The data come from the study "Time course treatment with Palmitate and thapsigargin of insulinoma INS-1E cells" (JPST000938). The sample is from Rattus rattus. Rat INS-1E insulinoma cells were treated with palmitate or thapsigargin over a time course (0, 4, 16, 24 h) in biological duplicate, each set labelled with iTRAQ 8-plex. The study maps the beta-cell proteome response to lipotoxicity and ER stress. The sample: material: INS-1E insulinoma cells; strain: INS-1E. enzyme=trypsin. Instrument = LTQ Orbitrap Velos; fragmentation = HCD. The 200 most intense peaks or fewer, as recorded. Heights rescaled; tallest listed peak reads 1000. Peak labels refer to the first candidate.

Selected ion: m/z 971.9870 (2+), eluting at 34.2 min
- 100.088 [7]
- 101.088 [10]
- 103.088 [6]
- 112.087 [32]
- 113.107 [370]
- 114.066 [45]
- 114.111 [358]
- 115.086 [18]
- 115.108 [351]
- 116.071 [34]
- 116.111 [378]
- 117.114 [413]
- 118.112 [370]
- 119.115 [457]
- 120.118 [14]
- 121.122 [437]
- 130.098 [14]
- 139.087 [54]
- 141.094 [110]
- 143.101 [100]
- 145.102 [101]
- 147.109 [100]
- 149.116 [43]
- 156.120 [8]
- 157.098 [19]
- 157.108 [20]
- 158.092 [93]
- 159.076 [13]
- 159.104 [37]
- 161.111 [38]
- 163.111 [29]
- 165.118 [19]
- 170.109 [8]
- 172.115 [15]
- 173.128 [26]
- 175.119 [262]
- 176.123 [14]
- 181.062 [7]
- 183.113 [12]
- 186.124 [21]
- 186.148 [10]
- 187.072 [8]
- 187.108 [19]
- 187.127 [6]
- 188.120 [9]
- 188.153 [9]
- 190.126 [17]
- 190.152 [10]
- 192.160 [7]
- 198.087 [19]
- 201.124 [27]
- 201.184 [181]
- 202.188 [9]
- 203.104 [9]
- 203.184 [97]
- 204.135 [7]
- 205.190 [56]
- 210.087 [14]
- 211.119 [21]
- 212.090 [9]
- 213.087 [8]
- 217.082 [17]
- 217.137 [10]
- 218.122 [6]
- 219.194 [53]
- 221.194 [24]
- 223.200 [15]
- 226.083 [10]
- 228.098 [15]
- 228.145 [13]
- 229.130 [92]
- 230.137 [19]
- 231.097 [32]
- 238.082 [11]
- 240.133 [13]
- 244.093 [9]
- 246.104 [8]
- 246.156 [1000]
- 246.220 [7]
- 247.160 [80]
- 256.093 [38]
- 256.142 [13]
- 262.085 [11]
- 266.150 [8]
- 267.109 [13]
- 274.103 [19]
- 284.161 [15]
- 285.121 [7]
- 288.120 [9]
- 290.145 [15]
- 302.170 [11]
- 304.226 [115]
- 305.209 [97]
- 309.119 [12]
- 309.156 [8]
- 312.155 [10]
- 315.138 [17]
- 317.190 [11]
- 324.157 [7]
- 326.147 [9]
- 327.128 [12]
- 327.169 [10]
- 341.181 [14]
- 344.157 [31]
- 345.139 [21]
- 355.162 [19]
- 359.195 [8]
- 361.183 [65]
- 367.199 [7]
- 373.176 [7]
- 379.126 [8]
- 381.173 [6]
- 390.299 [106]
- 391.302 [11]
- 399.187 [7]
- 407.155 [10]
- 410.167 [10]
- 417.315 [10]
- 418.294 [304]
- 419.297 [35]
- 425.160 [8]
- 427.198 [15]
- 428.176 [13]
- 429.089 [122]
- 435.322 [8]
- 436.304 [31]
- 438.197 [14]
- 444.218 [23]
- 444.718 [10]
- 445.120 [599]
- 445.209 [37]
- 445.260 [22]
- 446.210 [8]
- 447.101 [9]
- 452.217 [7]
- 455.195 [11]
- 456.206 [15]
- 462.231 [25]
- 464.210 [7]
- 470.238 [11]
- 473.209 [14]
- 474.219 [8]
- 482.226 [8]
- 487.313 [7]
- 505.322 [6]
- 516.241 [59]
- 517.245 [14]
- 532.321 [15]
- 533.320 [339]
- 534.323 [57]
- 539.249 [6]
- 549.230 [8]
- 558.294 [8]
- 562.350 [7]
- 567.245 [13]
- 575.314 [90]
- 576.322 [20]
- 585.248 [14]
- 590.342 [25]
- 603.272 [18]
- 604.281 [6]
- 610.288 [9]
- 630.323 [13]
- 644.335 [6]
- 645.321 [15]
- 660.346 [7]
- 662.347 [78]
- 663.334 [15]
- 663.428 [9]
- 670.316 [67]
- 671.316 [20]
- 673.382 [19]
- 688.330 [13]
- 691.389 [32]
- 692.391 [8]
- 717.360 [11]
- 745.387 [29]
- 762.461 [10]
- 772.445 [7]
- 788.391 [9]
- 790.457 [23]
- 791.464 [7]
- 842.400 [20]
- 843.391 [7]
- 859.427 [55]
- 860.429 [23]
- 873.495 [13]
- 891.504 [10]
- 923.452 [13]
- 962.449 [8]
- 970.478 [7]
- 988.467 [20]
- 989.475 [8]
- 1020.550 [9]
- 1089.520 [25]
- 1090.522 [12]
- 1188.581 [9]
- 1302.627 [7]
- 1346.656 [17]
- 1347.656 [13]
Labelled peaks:
| m/z | ion |
|---|---|
| 175.119 | y1+ +R |
| 246.156 | y2+ +A |
| 361.183 | y3+ +D |
| 462.231 | y4+ +T |
| 575.314 | y5+ +L |
| 662.347 | y6+ +S |
| 418.294 | b1+ +[+304.2054]-I |
| 533.320 | b2+ +N[+0.9840] |
| 590.342 | b3+ +G |
| 691.389 | b4+ +T |
| 790.457 | b5+ +V |
| 891.504 | b6+ +T |
| 1020.550 | b7+ +E |
| 157.108 | y1-H2O+ |
| 158.092 | y1-NH3+ |
| 228.145 | y2-H2O+ |
| 229.130 | y2-NH3+ |
| 344.157 | y3-NH3+ |
| 444.218 | y4-H2O+ |
| 445.209 | y4-NH3+ |
| 558.294 | y5-NH3+ |
| 644.335 | y6-H2O+ |
| 645.321 | y6-NH3+ |
| 745.387 | y7-CH4SO+ |
| 859.427 | y8-CH4SO+ |
| 988.467 | y9-CH4SO+ |
| 1089.520 | y10-CH4SO+ |
| 1188.581 | y11-CH4SO+ |
| 1346.656 | y13-CH4SO+ |
| 673.382 | b4-H2O+ |
| 772.445 | b5-H2O+ |
| 873.495 | b6-H2O+ |
| 390.299 | a1+ |
| 505.322 | a2+ |
| 562.350 | a3+ |
| 762.461 | a5+ |
| 159.076 | GT internal |
| 173.128 | TV-CO internal |
| 183.113 | TV-H2O internal |
| 187.072 | DA internal |
| 201.124 | TV internal |
| 203.104 | TE-CO internal |
| 213.087 | TE-H2O internal |
| 217.082 | TD internal |
| 226.083 | EN-H2O internal |
| 231.097 | TE internal |
| 244.093 | EN internal |
| 256.093 | N[+0.9840]GT-H2O internal |
| 262.085 | NM[+15.9949] internal |
| 274.103 | N[+0.9840]GT internal |
| 284.161 | TVT-H2O internal |
| 288.120 | TDA internal |
| 302.170 | TVT internal |
| 327.128 | TEN-H2O internal |
| 345.139 | TEN internal |
| 359.195 | GTVT internal |
| 373.176 | N[+0.9840]GTV internal |
| 112.087 | immonium R-NH3 |
| 305.209 | intact tag |
| 113.107 | reporter |
| 114.111 | reporter |
| 115.108 | reporter |
| 116.111 | reporter |
| 117.114 | reporter |
| 118.112 | reporter |
| 119.115 | reporter |
| 120.118 | reporter |
| 121.122 | reporter |
| 176.123 | y1+ M+1 |
| 230.137 | y2-NH3+ M+1 |
| 247.160 | y2+ M+1 |
| 391.302 | a1+ M+1 |
| 419.297 | b1+ M+1 |
| 446.210 | y4-NH3+ M+1 |
| 534.323 | b2+ M+1 |
| 576.322 | y5+ M+1 |
| 692.391 | b4+ M+1 |
| 791.464 | b5+ M+1 |
| 860.429 | y8-CH4SO+ M+1 |
| 989.475 | y9-CH4SO+ M+1 |
| 1090.522 | y10-CH4SO+ M+1 |
| 1347.656 | y13-CH4SO+ M+1 |
Top candidate: [+304.2054]-IN[+0.9840]GTVTENM[+15.9949]SLTDAR (prob. 99%)
Modifications: an iTRAQ 8-plex tag on the N-terminus, deamidation on N2 and oxidation on M9 | Elemental formula: C72[13C]7H135N22[15N]O31S | Calculated mass: 1941.9620 Da | Precursor error: -1.3 ppm | Explained intensity: 68% | Bonds covered: 13 of 14 | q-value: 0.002 | Observed mass: 1941.959 Da